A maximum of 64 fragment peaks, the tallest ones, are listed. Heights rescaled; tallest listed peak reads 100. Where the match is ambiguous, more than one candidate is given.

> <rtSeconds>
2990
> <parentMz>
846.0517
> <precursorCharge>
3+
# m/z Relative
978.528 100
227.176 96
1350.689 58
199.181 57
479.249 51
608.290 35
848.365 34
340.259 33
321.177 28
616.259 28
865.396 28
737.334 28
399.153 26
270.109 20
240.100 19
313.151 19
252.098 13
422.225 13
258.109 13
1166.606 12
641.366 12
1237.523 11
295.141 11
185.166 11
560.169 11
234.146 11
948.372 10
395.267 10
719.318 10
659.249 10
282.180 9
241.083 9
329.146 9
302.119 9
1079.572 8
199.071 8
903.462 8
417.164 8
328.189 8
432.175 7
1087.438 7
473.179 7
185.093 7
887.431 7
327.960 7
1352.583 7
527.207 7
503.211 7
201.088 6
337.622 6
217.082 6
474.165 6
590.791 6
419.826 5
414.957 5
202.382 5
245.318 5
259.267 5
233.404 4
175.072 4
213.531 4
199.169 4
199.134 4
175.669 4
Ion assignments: 234.146 (y2); 321.177 (y3); 422.225 (y4); 479.249 (y5); 608.290 (y6); 737.334 (y7); 865.396 (y8); 1237.523 (y11); 227.176 (b2); 340.259 (b3); 719.318 (y7-H2O); 848.365 (y8-NH3); 199.181 (a2); 175.072 (SS internal); 185.093 (SP internal); 240.100 (EQ-H2O internal); 258.109 (EQ internal); 302.119 (PGM[Oxidation] internal); 328.189 (LVD internal); 417.164 (EEGT internal); 473.179 (PGM[Oxidation]GN internal)
Peptide matches: {"ILLVDSPGM[Oxidation]GNADDEQQEEGTSSK": "highly likely, 90%"}
Organism: Homo sapiens

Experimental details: The analysed material came from Homo sapiens. The sample: material: cultured colon cancer cells; method: Q Exactive LC-MS/MS. Protease: trypsin. The data were collected using HCD fragmentation.